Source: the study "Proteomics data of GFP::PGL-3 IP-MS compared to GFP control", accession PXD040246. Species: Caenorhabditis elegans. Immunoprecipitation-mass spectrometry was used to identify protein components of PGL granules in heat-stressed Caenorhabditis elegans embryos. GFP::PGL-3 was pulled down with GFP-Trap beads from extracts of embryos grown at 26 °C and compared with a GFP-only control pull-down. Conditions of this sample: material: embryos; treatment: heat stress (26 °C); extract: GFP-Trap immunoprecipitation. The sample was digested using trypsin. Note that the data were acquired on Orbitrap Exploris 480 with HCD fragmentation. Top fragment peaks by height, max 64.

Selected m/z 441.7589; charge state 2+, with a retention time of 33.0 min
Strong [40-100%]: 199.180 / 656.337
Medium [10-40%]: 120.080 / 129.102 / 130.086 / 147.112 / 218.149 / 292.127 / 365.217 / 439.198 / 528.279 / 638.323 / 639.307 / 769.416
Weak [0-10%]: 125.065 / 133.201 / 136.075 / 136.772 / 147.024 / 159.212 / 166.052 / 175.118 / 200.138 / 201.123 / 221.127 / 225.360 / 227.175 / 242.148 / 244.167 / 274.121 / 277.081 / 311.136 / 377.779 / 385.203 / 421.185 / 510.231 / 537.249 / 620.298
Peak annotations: 120.080 = imm F, 129.102 = y1-H2O+, 130.086 = y1-NH3+, 136.075 = imm Y, 147.112 = y1+, 199.180 = a2+, 200.138 = y2-H2O+, 201.123 = y2-NH3+, 218.149 = y2+, 227.175 = b2+, 242.148 = int(IQ), 292.127 = int(QY), 311.136 = int(YF), 365.217 = y3+, 439.198 = int(QYF), 510.231 = int(QYFA), 528.279 = y4+, 639.307 = y5-NH3+, 656.337 = y5+, 769.416 = y6+
Leading candidate: LIQYFAK [0.99]
Mods: none; Molecular formula: C44H67N9O10; Precursor mass error: +2.4 ppm; Bonds covered: 6 of 6; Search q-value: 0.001; Species: Caenorhabditis elegans; Observed mass: 881.503 Da; Order not fixed by the main ion series: none